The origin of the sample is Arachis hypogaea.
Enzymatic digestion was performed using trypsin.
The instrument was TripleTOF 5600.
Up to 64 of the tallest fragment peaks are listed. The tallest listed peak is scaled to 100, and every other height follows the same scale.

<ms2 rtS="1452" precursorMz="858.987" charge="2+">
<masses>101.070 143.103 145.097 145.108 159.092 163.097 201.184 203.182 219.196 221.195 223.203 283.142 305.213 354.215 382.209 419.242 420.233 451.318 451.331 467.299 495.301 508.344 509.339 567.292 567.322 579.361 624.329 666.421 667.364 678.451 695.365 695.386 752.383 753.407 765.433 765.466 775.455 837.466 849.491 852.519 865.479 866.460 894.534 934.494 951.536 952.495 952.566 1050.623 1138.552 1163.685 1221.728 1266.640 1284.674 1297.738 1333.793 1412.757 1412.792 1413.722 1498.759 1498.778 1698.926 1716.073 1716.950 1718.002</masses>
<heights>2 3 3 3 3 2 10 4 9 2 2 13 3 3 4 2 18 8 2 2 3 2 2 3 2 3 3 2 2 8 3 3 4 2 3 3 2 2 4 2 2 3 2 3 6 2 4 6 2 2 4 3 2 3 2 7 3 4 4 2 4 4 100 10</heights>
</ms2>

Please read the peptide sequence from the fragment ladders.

Precursor: m/z 858.987; charge: 2+; neutral mass: 1715.959 Da.

y-ion series, C-terminus onward, starting at 19.018 (water plus a proton):
y1 451.318: +432.300 = K(+304.21)
y3 765.466: +314.148 = a mass that would fit Q + W
y ion 1297.738: +532.272 = residues left unassigned
Going from the last y ion to the whole peptide (MH+): 419.23 = D with the terminal +304.21

From a start of one proton (1.007), the b ions read from the N-terminal end:
b1 420.233: +419.226 = D with the terminal +304.21
b3 624.329: +204.096 = a mass that would fit F + G
b4 695.365: +71.036 = A
b5 752.383: +57.018 = G
b6 865.479: +113.096 = L/I
b7 952.495: +87.016 = S
b9 1266.640: +314.145 = a mass that would fit Q + W
Last b -> MH+ - H2O (whole peptide): 432.32 = K(+304.21)

These singly charged ions give only part of the sequence: [iTRAQ8plex]-D[gap 204.096]AGLS[gap 314.145]K[iTRAQ8plex]. Any L could be I.

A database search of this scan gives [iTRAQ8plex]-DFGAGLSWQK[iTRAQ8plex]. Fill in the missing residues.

- FG: calculated 204.090, observed 204.096
- WQ: calculated 314.138, observed 314.145
Total: 1715.946 Da calculated, 1715.959 Da from the precursor.

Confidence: 99%
Fragment ions: p (1716.950), b1 (420.233), y1 (451.318), b5 (752.383), whole tag (305.213), y9 (1297.738), b9 (1266.640), y3 (765.466), b3 (624.329), b7-H2O (934.494), b4 (695.365), immonium W (159.092), b6 (865.479), b7 (952.495), immonium Q (101.070), y8-NH3 2+ (567.322)